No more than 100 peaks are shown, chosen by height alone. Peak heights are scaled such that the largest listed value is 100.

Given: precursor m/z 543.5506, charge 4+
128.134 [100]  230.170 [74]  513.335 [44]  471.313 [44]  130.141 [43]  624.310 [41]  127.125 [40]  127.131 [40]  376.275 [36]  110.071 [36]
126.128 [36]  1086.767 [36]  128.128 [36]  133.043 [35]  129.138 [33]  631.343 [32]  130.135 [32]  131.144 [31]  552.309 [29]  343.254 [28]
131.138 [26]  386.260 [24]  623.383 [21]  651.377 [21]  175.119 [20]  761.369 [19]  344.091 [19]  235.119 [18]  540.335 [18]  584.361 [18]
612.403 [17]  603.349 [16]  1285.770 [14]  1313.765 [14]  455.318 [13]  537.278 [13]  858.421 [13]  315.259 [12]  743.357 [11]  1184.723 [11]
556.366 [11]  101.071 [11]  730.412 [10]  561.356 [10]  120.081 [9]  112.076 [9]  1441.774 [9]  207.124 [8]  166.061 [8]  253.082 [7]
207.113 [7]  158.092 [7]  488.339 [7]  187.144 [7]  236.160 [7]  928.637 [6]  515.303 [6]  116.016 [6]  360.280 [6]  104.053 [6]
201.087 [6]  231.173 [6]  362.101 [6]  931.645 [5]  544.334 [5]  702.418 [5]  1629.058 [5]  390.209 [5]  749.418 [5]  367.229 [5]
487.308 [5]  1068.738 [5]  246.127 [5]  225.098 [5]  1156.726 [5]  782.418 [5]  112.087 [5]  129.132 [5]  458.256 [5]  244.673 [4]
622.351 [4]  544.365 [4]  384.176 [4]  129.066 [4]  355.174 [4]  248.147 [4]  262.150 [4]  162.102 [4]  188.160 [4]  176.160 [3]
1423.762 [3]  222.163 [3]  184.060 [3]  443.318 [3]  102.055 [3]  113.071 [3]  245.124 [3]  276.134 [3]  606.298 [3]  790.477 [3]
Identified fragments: {"175.119": "y1 +R", "262.150": "y2 +S", "390.209": "y3 +Q", "537.278": "y4 +F", "624.310": "y5 +S", "761.369": "y6 +H", "858.421": "y7 +P", "1441.774": "y10 +PK[TMT6plex]E", "343.254": "b1 +[TMT6plex]-I", "471.313": "b2 +Q", "631.343": "b3 +C[Carbamidomethyl]", "730.412": "b4 +V", "1184.723": "b6 +PK[TMT6plex]", "1313.765": "b7 +E", "158.092": "y1-NH3", "245.124": "y2-NH3", "606.298": "y5-H2O", "743.357": "y6-H2O", "1423.762": "y10-H2O", "315.259": "a1", "443.318": "a2", "603.349": "a3", "702.418": "a4", "1156.726": "a6", "1285.770": "a7", "584.361": "int(PK[TMT6plex]E)", "101.071": "Q immonium", "102.055": "E immonium", "110.071": "H immonium", "112.087": "R-NH3 immonium", "120.081": "F immonium", "133.043": "C(cam) immonium", "230.170": "tag ion", "126.128": "reporter", "127.125": "reporter", "127.131": "reporter", "128.128": "reporter", "128.134": "reporter", "129.132": "reporter", "129.138": "reporter", "130.135": "reporter", "130.141": "reporter", "131.138": "reporter", "131.144": "reporter", "231.173": "tag ion+i"}
Proposed peptides:
* [TMT6plex]-IQC[Carbamidomethyl]VPK[TMT6plex]EPHSFQSR	99%
Modified residues: a TMT 6/10/11-plex tag on the N-terminus, carbamidomethylation on C3 and a TMT 6/10/11-plex tag on K6
Monoisotopic mass: 2170.1723 Da
Backbone bonds with an ion: 12 of 13
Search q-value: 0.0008
Protein match: MYG1 exonuclease (MYG1, Q9HB07)
Protein positions: 303-316
Measured neutral mass: 2170.173 Da

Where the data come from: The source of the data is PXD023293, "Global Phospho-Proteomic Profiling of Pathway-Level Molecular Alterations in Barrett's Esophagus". The sample was prepared from Homo sapiens. Experimental condition: material: esophageal biopsy; multiplexed: Barrett's esophagus, paired adjacent normal and non-Barrett's control biopsies. Peptides were produced with trypsin as the protease. The instrument in this experiment was Q Exactive HF-X. Fragment peaks have been charge-reduced to 1+ wherever their charge could be determined.